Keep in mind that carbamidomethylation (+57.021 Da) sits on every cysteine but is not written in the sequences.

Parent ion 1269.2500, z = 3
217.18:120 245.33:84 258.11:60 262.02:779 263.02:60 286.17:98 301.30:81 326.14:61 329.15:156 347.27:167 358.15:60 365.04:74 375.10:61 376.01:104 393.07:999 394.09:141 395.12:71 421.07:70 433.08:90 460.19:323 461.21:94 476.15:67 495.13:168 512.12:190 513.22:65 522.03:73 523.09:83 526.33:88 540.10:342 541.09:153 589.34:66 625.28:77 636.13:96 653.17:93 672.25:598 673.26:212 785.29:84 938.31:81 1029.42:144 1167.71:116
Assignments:
258.11 y2-H2O
262.02 b2
329.15 y3-H2O
365.04 a3
375.10 b3-H2O
376.01 b3-NH3
393.07 b3
394.09 b3 isotope
460.19 y4
461.21 y4 isotope
512.12 a4
522.03 b4-H2O
523.09 b4-NH3
526.33 b9²⁺
540.10 b4
541.09 b4 isotope
625.28 a5
636.13 b5-NH3
653.17 b5
672.25 y6
673.26 y6 isotope
785.29 y7
938.31 b8
1029.42 y9
1167.71 y19²⁺
Top candidate: M(ox)NMFIGDILEEYNQNDWYELNKDELPDLAEK (high)
Calculated monoisotopic mass: 3804.7175 Da; Intensity explained: 80%; Cleavages seen: 11 of 30; Protein: Thioredoxin-like protein YdbP (ydbP, P96611); Location: 35-65

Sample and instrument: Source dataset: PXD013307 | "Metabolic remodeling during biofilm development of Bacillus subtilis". The sample comes from Bacillus subtilis subsp. subtilis NCIB 3610 = ATCC 6051 = DSM 10. Conditions of this sample: strain: NCIB 3610; material: pellicle biofilm cells; time: 32 h. Cleaved with trypsin. Fragmentation: HCD. Fragments were measured at unit resolution, so match them within 0.5 m/z.